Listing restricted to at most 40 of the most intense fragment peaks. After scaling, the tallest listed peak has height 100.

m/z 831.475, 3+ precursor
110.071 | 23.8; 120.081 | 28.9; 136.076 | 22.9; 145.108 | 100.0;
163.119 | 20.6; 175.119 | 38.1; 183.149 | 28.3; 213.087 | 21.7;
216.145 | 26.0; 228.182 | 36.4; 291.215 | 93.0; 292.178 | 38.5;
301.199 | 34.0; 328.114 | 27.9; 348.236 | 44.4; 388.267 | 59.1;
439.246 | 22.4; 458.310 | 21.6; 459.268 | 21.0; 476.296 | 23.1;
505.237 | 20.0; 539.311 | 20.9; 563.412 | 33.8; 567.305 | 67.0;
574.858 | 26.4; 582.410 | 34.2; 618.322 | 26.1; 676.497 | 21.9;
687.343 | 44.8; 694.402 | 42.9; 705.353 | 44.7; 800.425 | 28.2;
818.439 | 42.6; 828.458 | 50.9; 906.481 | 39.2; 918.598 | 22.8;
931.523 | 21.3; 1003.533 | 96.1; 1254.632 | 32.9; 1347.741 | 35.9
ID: [+144.1021]-FFQPVLK[+144.1021]PMLPPDAFQGK[+144.1021]
Confidence: very high
Alternatives: none in contention
Modifications: an iTRAQ 4-plex tag on the N-terminus, an iTRAQ 4-plex tag on K7 and an iTRAQ 4-plex tag on K18; Molecular formula: C112[13C]9H186N25[15N]3O26S; Calculated monoisotopic mass: 2491.4027 Da; Matched intensity: 47%; Protein: 2,4-dienoyl-CoA reductase [(3E)-enoyl-CoA-producing], mitochondrial (Decr1, Q9CQ62); Residues whose order the peaks leave open: P4-K7, P8-L10, P12-D13, A14-F15
Fragment annotation:
110.071 | 23.8 [?]; 120.081 | 28.9 [imm F]; 136.076 | 22.9 [?]; 145.108 | 100.0 [cleaved tag];
163.119 | 20.6 [?]; 175.119 | 38.1 [?]; 183.149 | 28.3 [?]; 213.087 | 21.7 [?];
216.145 | 26.0 [?]; 228.182 | 36.4 [?]; 291.215 | 93.0 [y1]; 292.178 | 38.5 [b1];
301.199 | 34.0 [?]; 328.114 | 27.9 [?]; 348.236 | 44.4 [y2]; 388.267 | 59.1 [?];
439.246 | 22.4 [b2]; 458.310 | 21.6 [?]; 459.268 | 21.0 [y3-NH3]; 476.296 | 23.1 [y3];
505.237 | 20.0 [?]; 539.311 | 20.9 [a3]; 563.412 | 33.8 [?]; 567.305 | 67.0 [b3];
574.858 | 26.4 [b7++]; 582.410 | 34.2 [internal PVLK[+144.1021]]; 618.322 | 26.1 [?]; 676.497 | 21.9 [?];
687.343 | 44.8 [?]; 694.402 | 42.9 [y5]; 705.353 | 44.7 [?]; 800.425 | 28.2 [?];
818.439 | 42.6 [?]; 828.458 | 50.9 [?]; 906.481 | 39.2 [y7]; 918.598 | 22.8 [?];
931.523 | 21.3 [?]; 1003.533 | 96.1 [y8]; 1254.632 | 32.9 [?]; 1347.741 | 35.9 [?]

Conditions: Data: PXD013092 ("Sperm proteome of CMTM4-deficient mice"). The sample was obtained from Mus musculus. Conditions of this sample: material: sperm; itraq mix: Cmtm4 knockout and wild type. Proteins were cut into peptides with trypsin. Data acquired on Q Exactive.